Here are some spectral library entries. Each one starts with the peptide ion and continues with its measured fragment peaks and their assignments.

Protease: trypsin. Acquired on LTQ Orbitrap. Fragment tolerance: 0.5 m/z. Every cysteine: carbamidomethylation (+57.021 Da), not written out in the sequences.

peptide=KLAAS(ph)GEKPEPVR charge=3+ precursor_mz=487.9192
m/z 197.19 (I 17)
m/z 225.23 (I 18)
m/z 299.31 (I 117) y5++
m/z 363.33 (I 32) y6++
m/z 366.63 (I 11)
m/z 367.37 (I 23) b4-NH3
m/z 371.35 (I 76) y3
m/z 372.39 (I 12) y3 isotope
m/z 375.44 (I 11)
m/z 479.14 (I 14)
m/z 491.05 (I 41) y9-H3PO4++
m/z 496.71 (I 16)
m/z 497.51 (I 28) b10-H3PO4++
m/z 500.17 (I 13)
m/z 526.43 (I 48) y10-H3PO4++
m/z 539.68 (I 10)
m/z 546.70 (I 18)
m/z 553.02 (I 43)
m/z 562.01 (I 433) y11-H3PO4++
m/z 562.88 (I 14)
m/z 595.53 (I 24) b12-H3PO4++
m/z 597.34 (I 229) y5
m/z 598.33 (I 60) y5 isotope
m/z 609.78 (I 20)
m/z 610.94 (I 52) y11++
m/z 618.56 (I 999) y12-H3PO4++
m/z 619.47 (I 17)
m/z 622.31 (I 31)
m/z 623.57 (I 51)
m/z 639.26 (I 66) b7-H3PO4
m/z 640.35 (I 19) b7-H3PO4 isotope
m/z 667.54 (I 187) y12++
m/z 737.26 (I 22) b7
m/z 750.50 (I 12)
m/z 767.51 (I 42) b8-H3PO4
m/z 768.38 (I 11) b8-H3PO4 isotope
m/z 824.16 (I 10)
m/z 865.38 (I 13)
Confidence in the match: firm

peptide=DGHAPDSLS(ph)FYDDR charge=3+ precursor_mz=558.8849
m/z 290.09 (I 488) y2
m/z 378.98 (I 119)
m/z 388.34 (I 149) b8-H2O++ or y3-NH3
m/z 392.66 (I 363)
m/z 393.27 (I 116)
m/z 397.32 (I 185) b8++
m/z 405.25 (I 309) y3
m/z 431.81 (I 179) b9-H3PO4++
m/z 441.70 (I 333) y6++
m/z 469.12 (I 396)
m/z 482.81 (I 210)
m/z 487.25 (I 128)
m/z 491.30 (I 554)
m/z 491.97 (I 152)
m/z 492.85 (I 221) y8-H3PO4++
m/z 496.43 (I 570)
m/z 540.36 (I 242)
m/z 541.60 (I 290)
m/z 546.70 (I 146)
m/z 549.45 (I 127)
m/z 550.29 (I 143) y4-H2O or y9-H3PO4++
m/z 551.77 (I 155)
m/z 552.39 (I 157)
m/z 568.30 (I 896) y4
m/z 569.38 (I 255) y4 isotope
m/z 573.59 (I 259)
m/z 577.61 (I 154)
m/z 586.81 (I 265) b11-H3PO4++
m/z 593.39 (I 357) b6
m/z 598.88 (I 158)
m/z 626.58 (I 130)
m/z 634.23 (I 120)
m/z 635.33 (I 297)
m/z 644.46 (I 999) b12-H3PO4++
m/z 693.25 (I 178) b12++
m/z 693.92 (I 175)
m/z 715.37 (I 167) y5
m/z 736.57 (I 191)
m/z 784.38 (I 147) y6-H3PO4
m/z 793.50 (I 257) b8
Confidence in the match: good

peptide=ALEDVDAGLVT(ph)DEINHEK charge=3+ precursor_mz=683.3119
m/z 429.24 (I 23) b4
m/z 441.11 (I 19)
m/z 484.27 (I 12)
m/z 510.47 (I 17)
m/z 523.92 (I 12)
m/z 528.13 (I 38) b5
m/z 533.46 (I 56) y8++
m/z 561.17 (I 13)
m/z 610.07 (I 11)
m/z 619.33 (I 14)
m/z 622.23 (I 29)
m/z 663.13 (I 25)
m/z 665.40 (I 11)
m/z 667.83 (I 82) y11++
m/z 668.55 (I 38)
m/z 670.44 (I 19)
m/z 671.45 (I 21)
m/z 674.63 (I 20)
m/z 702.77 (I 15)
m/z 703.54 (I 70) y12++
m/z 714.24 (I 15)
m/z 761.08 (I 261) y13++
m/z 761.94 (I 12)
m/z 781.50 (I 13)
m/z 810.66 (I 172) y14++
m/z 867.94 (I 400) y15++
m/z 868.66 (I 206)
m/z 883.72 (I 82) y16-H3PO4++
m/z 884.58 (I 19)
m/z 917.88 (I 17)
m/z 923.77 (I 692)
m/z 932.49 (I 999) y16++
m/z 933.11 (I 771)
m/z 939.51 (I 14)
m/z 950.79 (I 10)
m/z 989.39 (I 19)
m/z 1065.29 (I 13)
Confidence in the match: firm